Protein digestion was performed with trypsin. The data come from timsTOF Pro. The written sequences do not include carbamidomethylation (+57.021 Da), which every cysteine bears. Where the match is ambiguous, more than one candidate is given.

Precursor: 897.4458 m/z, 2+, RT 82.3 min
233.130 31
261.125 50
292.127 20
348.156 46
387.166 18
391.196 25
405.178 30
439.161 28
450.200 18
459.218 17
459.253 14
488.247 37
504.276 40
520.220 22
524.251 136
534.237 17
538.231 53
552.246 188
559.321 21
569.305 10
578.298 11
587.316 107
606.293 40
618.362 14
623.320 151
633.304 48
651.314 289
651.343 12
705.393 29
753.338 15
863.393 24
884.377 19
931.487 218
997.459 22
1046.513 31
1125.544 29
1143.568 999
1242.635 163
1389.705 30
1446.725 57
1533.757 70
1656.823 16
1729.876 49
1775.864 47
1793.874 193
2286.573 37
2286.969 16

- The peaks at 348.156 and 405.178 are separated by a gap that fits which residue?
  The gap amounts to 57.022; the matching residue is glycine (G) at residue mass 57.021.

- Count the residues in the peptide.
  The peptide is 16 residues long.

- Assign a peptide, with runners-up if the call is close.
  #1 M[Oxidation]LSGFVPDPESLNMLK [almost certain, 99%]

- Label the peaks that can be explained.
  - a2, 233.130
- b2, 261.125
- internal SGF, 292.127
- b3, 348.156
- b4-H2O, 387.166
- internal SGFV, 391.196
- b4, 405.178
- y4-NH3, 488.247
- a5, 524.251
- b5-H2O, 534.237
- b5, 552.246
- b6-CH4SO, 587.316
- y5, 618.362
- a6, 623.320
- b6-H2O, 633.304
- b6, 651.314
- y6, 705.393
- b8, 863.393
- y8, 931.487
- y9, 1046.513
- y10, 1143.568
- y11, 1242.635
- y12, 1389.705
- y13, 1446.725
- y14, 1533.757
- parent, 1793.874

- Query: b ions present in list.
  b2, b3, b4, b5, b6 and b8.

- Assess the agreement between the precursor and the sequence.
  The expected m/z is 897.4442, making the error +1.7 ppm.

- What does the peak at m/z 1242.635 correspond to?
  The ion observed at m/z 1242.635 is y11. It represents the last 11 residues (VPDPESLNMLK), charge 1+.

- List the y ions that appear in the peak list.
  y5, y6, y8, y9, y10, y11, y12, y13 and y14.